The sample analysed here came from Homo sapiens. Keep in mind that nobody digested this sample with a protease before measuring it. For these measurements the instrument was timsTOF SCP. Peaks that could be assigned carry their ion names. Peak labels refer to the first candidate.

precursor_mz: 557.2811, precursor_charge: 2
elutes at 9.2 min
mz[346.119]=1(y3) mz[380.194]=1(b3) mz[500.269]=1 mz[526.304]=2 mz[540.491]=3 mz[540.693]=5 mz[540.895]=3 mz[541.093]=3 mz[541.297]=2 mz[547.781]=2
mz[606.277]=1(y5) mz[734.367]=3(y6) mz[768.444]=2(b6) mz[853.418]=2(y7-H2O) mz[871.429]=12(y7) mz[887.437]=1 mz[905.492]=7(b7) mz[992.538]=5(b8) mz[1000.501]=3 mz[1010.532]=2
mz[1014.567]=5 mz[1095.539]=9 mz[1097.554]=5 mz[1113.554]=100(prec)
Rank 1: IEHKFIHSC
Conf.: secure
PTMs: none | Calculated mass: 1112.5437 Da | Error: +3.5 ppm | Matched intensity: 75% | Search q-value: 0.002 | Protein match: Glucosamine 6-phosphate N-acetyltransferase (GNPNAT1, Q96EK6) | Taxon: Homo sapiens | Neutral mass: 1112.548 Da | Order not fixed by the main ion series: I1-E2, F5-I6